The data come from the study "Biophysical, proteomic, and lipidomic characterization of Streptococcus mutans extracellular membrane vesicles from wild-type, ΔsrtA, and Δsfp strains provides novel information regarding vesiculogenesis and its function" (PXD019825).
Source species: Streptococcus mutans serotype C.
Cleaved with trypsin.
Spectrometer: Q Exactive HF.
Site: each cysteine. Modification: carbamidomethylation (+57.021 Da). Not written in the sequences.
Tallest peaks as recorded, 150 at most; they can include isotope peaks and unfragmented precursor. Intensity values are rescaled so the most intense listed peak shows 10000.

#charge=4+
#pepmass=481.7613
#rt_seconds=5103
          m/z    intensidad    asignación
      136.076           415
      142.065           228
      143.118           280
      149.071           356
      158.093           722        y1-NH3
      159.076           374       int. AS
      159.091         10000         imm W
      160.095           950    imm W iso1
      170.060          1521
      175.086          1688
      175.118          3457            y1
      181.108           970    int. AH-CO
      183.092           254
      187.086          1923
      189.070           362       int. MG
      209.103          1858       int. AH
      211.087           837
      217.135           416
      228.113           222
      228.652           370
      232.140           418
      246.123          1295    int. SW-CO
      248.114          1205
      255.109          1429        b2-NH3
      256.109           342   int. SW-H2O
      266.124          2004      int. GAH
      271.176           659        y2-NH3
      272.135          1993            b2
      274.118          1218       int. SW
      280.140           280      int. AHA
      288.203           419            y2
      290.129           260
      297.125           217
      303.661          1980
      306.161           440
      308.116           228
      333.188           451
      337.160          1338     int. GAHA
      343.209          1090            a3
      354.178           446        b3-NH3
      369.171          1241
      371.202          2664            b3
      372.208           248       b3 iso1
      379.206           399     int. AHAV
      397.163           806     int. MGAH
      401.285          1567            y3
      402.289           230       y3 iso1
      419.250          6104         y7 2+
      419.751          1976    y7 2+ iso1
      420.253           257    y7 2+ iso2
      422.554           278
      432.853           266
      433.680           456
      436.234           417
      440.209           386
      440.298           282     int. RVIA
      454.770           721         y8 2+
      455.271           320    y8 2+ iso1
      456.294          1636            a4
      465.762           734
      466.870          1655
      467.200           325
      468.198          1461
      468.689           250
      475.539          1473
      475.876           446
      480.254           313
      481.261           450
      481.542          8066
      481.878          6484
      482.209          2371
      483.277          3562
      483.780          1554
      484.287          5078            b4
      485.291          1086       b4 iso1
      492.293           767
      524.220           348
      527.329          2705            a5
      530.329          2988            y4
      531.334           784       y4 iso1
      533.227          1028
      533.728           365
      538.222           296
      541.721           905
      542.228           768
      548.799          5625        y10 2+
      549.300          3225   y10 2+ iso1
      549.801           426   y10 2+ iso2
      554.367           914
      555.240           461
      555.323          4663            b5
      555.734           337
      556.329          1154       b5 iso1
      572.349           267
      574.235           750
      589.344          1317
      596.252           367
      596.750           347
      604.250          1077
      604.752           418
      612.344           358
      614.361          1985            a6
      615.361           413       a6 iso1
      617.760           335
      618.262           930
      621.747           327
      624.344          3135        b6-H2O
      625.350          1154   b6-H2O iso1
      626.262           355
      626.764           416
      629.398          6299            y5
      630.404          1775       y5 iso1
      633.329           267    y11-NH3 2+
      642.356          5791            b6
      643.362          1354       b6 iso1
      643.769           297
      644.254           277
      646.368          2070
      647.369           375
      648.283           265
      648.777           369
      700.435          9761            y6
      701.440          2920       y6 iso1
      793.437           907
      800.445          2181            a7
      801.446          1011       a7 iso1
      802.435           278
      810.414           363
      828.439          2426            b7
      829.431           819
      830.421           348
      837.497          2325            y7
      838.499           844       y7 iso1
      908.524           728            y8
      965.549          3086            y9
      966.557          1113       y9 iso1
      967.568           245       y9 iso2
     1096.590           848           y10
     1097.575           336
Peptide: DRVIASWMGAHAVELLR
Estimated probability: 0.99
Matched intensity: 66% | From protein: ATP-dependent 6-phosphofructokinase (pfkA, Q8DTX6) | Organism: Streptococcus mutans